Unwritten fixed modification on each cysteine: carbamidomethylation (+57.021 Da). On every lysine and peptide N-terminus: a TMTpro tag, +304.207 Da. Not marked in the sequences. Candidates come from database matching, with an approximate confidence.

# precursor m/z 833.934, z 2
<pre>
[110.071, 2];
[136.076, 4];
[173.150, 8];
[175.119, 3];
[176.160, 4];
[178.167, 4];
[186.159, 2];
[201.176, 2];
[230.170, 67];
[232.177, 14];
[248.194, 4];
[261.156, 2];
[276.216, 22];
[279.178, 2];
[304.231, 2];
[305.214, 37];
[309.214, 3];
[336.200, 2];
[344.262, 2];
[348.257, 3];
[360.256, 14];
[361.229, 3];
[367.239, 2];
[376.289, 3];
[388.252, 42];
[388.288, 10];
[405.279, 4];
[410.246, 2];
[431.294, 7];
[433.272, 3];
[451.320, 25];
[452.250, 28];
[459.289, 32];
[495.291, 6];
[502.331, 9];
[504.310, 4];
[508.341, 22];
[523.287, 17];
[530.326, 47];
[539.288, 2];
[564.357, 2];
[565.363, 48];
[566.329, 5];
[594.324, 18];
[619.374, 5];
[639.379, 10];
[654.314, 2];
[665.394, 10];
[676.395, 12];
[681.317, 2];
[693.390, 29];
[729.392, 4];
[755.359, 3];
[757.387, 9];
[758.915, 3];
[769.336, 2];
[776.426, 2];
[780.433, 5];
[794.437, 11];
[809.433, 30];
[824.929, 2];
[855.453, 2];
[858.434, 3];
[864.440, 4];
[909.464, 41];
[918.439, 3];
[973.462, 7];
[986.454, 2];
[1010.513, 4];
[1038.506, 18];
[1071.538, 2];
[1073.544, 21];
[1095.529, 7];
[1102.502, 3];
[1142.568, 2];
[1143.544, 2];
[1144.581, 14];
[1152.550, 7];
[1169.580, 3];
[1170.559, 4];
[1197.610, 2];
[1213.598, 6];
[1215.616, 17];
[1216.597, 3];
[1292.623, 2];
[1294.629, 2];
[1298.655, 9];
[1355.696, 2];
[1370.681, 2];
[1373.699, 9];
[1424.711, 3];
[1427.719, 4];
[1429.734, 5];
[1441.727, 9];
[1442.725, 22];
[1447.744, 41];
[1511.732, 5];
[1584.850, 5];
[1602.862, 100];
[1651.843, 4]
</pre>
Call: M[Oxidation]AAYTDEGGK - 99%
Modified residues: oxidation on M1; Elemental formula: C59[13C]14H117N13[15N]4O24S; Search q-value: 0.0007; Source protein: Interleukin-6 receptor subunit beta (IL6ST, P40189); Position in protein: 592-601; Organism: Homo sapiens; Measured neutral mass: 1665.853 Da
Peak assignments:
ion	m/z
Imm-Y	136.076
intact tag	305.214
y1	451.320
b1	452.250
b2-CH4SO	459.289
a2	495.291
y2	508.341
b2	523.287
b3-CH4SO	530.326
y3	565.363
a3	566.329
b3	594.324
y4-H2O	676.395
b4-CH4SO	693.390
a4	729.392
b4	757.387
b5-CH4SO	794.437
y5	809.433
precursor-H2O++	824.929
b5	858.434
b6-CH4SO	909.464
b6	973.462
b7-CH4SO	1038.506
y7	1073.544
b8-CH4SO	1095.529
b7	1102.502
y8	1144.581
b9-CH4SO	1152.550
y9-H2O	1197.610
y9	1215.616

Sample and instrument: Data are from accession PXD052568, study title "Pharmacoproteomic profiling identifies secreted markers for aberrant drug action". The sample originates from Homo sapiens. Cleaved with trypsin.